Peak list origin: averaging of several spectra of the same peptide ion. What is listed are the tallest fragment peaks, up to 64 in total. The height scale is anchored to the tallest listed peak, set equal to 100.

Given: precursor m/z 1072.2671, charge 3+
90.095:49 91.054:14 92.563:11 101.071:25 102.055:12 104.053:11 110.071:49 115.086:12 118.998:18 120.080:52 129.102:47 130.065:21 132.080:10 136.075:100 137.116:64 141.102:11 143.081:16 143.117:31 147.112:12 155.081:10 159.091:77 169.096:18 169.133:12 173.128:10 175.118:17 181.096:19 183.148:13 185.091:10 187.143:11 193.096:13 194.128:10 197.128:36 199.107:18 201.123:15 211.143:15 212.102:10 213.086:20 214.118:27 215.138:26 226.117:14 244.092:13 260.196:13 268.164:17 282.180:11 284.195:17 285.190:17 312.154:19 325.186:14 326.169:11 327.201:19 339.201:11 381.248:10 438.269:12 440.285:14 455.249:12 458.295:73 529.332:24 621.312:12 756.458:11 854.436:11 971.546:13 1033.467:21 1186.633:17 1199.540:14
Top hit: VAAALGATLLLEHCKPDVIINTGSAGGLAPTLK - 60%
Peak annotations:
ion	m/z
y1	147.112
y2	260.196
y4	458.295
y5	529.332
y8	756.458
y11	971.546
y13	1186.633
y1-H2O	129.102
y4-H2O	440.285
a2	143.117
imm E	102.055
imm H	110.071

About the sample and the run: Sample: Escherichia coli. Peptides were fragmented with HCD.